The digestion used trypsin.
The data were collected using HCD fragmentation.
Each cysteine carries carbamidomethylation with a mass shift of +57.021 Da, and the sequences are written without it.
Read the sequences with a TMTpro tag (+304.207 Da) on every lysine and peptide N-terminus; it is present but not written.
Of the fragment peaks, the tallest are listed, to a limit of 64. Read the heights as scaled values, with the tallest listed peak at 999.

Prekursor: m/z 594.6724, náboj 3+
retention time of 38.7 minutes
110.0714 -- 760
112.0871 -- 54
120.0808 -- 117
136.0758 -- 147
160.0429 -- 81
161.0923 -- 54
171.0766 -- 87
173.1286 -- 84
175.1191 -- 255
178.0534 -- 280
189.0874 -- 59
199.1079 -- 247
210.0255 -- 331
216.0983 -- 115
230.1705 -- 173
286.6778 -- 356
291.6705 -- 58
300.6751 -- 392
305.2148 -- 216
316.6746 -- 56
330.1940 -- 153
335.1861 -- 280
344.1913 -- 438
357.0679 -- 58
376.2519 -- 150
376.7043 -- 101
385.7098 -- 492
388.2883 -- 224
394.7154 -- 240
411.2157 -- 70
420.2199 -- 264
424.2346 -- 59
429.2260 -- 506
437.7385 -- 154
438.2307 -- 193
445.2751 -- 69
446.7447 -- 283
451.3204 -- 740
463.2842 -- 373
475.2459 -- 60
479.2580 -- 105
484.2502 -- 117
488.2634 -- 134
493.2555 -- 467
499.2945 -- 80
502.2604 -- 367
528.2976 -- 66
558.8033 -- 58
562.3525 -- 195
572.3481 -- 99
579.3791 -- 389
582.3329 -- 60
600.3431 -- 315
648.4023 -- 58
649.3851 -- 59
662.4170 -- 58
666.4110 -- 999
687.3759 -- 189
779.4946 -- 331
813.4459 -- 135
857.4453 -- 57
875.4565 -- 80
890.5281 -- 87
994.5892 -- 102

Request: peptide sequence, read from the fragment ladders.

A precursor at m/z 594.6724 with charge 3+ means a neutral mass of 1780.995 Da.

Start at 19.018 (water plus a proton) and follow the y series from the C-terminus:
y1 451.3204: +432.3026 = K(+304.21)
y2 579.3791: +128.0587 = Q
y3 666.4110: +87.0319 = S
y4 779.4946: +113.0836 = L/I
y6 994.5892: +215.0946 = tentatively N + T, or Q + S, order unknown
From the last y ion to the whole peptide (MH+): 787.41 = residues left unassigned

b series from the N-terminal end, starting value H+ (1.007):
b1 376.2519: +375.2446 = A with the terminal +304.21
b2 463.2842: +87.0323 = S
b3 600.3431: +137.0589 = H
b4 687.3759: +87.0328 = S
b6 875.4565: +188.0806 = tentatively G + M, or S + T, order unknown

From b 687.3759, y 994.5892 and the neutral mass: 101.04 = T
From b 875.4565, y 994.5892 and the neutral mass: 87.04 = S
From b 875.4565, y 779.4946 and the neutral mass: 128.06 = Q

The peptide assignment is ASHSTSQLSQK, for which the calculated mass is 1780.993 Da. Telling L from I takes more than these masses.

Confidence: secure, 99%
Peaks accounted for:
110.0714 → imm(H)
161.0923 → internal ST-28
171.0766 → internal ST-18
189.0874 → internal ST
216.0983 → internal SQ
291.6705 → b3-18^2
300.6751 → b3^2
305.2148 → tag ion
335.1861 → b4-18^2
344.1913 → b4^2
376.2519 → b1
385.7098 → b5-18^2
394.7154 → b5^2
429.2260 → b6-18^2
438.2307 → b6^2
445.2751 → b2-18
451.3204 → y1
463.2842 → b2
493.2555 → b7-18^2
502.2604 → b7^2
558.8033 → b8^2
562.3525 → y2-17
572.3481 → a3
579.3791 → y2
582.3329 → b3-18
600.3431 → b3
648.4023 → y3-18
649.3851 → y3-17
666.4110 → y3
687.3759 → b4
779.4946 → y4
857.4453 → b6-18
875.4565 → b6
890.5281 → y5-17
994.5892 → y6